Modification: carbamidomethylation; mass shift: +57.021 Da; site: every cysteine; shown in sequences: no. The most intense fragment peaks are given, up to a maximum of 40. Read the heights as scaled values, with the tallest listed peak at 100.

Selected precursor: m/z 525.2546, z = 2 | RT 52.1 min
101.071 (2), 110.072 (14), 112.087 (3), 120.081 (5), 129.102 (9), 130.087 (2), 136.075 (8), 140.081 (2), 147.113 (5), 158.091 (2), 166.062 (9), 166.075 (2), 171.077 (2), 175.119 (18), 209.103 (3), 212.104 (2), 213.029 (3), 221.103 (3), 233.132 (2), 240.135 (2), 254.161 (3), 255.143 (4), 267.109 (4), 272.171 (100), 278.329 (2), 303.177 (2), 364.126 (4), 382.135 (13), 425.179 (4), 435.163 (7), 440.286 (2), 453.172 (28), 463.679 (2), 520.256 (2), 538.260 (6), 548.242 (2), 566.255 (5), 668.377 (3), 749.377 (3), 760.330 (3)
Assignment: [Formyl]-HTDAIPDPR, 90%
Mods: formylation on the N-terminus; Monoisotopic mass: 1048.4938 Da; Matched intensity: 78%; Source protein: Sarcoplasmic/endoplasmic reticulum calcium ATPase 3 (Atp2a3, Q64518); Location: 190-198; Taxon: Mus musculus; Precursor neutral mass: 1048.495 Da
Ions assigned: immonium H (110.072); immonium R-NH3 (112.087); y1-NH3 (158.091); b1 (166.062); y1 (175.119); y2-H2O (254.161); y2-NH3 (255.143); b2 (267.109); y2 (272.171); b3-H2O (364.126); b3 (382.135); a4 (425.179); b4-H2O (435.163); b4 (453.172); a5 (538.260); b5-H2O (548.242); b5 (566.255); y6 (668.377); b7-H2O (760.330)

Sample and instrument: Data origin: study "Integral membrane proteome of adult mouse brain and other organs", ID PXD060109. Organism(s): Mus musculus. The sample: genotype: wild type; material: spleen; extract: integral membrane fraction (carbonate-extracted); time: adult. The digesting enzyme was trypsin.